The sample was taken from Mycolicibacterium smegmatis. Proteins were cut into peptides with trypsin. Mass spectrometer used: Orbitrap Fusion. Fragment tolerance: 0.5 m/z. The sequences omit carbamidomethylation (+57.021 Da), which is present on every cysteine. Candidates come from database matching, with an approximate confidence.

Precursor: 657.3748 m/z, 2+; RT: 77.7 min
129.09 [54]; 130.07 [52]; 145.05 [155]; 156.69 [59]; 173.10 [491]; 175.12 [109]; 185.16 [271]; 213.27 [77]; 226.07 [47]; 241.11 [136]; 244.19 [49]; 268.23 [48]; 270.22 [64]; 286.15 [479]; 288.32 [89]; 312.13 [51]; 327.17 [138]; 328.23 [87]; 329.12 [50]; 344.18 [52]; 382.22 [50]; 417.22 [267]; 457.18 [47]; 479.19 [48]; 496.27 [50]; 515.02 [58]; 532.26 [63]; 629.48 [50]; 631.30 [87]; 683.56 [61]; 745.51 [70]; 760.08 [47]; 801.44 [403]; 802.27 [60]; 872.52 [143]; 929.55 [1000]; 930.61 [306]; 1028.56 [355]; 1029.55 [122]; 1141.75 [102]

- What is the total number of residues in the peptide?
  13 residues.

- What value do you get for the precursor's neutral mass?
  A neutral mass of 1312.735 Da follows from (m/z − 1.00728) × 2.

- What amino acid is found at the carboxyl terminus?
  Arginine [R].

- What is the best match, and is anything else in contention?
  TALVGAGLVDELR (99%)

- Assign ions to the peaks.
  a2 145.05, b2 173.10, y1 175.12, b3-H2O 268.23, y2-H2O 270.22, b3 286.15, y2 288.32, y3 417.22, b6-NH3 496.27, y10 2+ 515.02, y4 532.26, y5 631.30, b8 683.56, y7 801.44, y7 isotope 802.27, y8 872.52, y9 929.55, y9 isotope 930.61, y10 1028.56, y10 isotope 1029.55, y11 1141.75

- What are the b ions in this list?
  b2, b3 and b8.

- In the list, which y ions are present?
  y1, y2, y3, y4, y5, y7, y8, y9, y10 and y11.

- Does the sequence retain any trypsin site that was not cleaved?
  No, none.

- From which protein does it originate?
  Metal-sulfur cluster biosynthetic enzyme (MSMEI_3048, I7G1B3), residues 72 to 84.